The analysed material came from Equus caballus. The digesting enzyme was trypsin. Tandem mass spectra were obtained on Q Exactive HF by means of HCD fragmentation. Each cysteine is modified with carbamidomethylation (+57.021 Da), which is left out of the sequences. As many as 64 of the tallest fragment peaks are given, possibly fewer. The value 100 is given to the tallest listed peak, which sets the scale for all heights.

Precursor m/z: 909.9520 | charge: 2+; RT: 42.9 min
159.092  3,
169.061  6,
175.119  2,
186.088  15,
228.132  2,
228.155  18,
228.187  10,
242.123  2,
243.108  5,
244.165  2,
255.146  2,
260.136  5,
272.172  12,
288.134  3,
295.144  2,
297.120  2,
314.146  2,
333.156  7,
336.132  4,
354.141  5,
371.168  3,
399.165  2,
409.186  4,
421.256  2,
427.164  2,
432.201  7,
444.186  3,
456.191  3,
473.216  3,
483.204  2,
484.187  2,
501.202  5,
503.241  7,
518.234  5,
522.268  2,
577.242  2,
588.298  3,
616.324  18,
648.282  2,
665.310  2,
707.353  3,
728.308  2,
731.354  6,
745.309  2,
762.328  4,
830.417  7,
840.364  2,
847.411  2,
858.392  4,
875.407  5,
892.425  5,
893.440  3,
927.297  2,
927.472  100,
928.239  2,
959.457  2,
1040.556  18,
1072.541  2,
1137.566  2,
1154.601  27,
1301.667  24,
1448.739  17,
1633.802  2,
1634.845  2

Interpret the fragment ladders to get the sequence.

Neutral mass 1817.889 Da (precursor m/z 909.9520, 2+).

y ladder as read from the C-terminus, with water plus a proton (19.018) as the base:
y1 175.119: +156.101 = R
y2 272.172: +97.053 = P
y3 432.201: +160.029 = C(+57.02)
y4 503.241: +71.040 = A
y5 616.324: +113.083 = L/I
y6 731.354: +115.030 = D
y7 830.417: +99.063 = V
y8 927.472: +97.055 = P
y9 1040.556: +113.084 = L/I
y10 1154.601: +114.045 = N
y11 1301.667: +147.066 = F
y12 1448.739: +147.072 = F
y14 1633.802: +185.063 = a mass that would fit A + N, or G + Q
What remains between the final y ion and the whole peptide (MH+)? 185.09 = a mass that would fit A + N, or G + Q

Here is the b series, read from the N-terminus and starting from a proton (1.007):
b2 186.088: +185.081 = a mass that would fit A + N, or G + Q
b3 243.108: +57.020 = G
b4 371.168: +128.060 = Q
b5 518.234: +147.066 = F
b6 665.310: +147.076 = F
b8 892.425: +227.115 = a mass that would fit L/I + N, or Q + V

Sequence with mass gaps: <gap 185.081>GQFFNLPVDLACPR. Each L may be isoleucine.

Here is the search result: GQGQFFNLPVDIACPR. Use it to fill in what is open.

GQ weighs 185.080, for the gap of 185.081.
The whole peptide comes to 1817.888 Da, against 1817.889 measured.

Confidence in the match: 99%
Labelled peaks:
  175.12 y1
  272.17 y2
  432.20 y3
  503.24 y4
  616.32 y5
  731.35 y6
  830.42 y7
  927.47 y8
  1040.56 y9
  1154.60 y10
  1301.67 y11
  1448.74 y12
  1633.80 y14
  186.09 b2
  243.11 b3
  371.17 b4
  518.23 b5
  665.31 b6
  892.43 b8
  255.15 y2-NH3
  1137.57 y10-NH3
  169.06 b2-NH3
  354.14 b4-NH3
  648.28 b6-NH3
  762.33 b7-NH3
  875.41 b8-NH3
  228.13 internal-NL
  295.14 internal-FF
  314.15 internal-QGQ
  333.16 internal-GQF
  409.19 internal-FFN
  522.27 internal-FFNL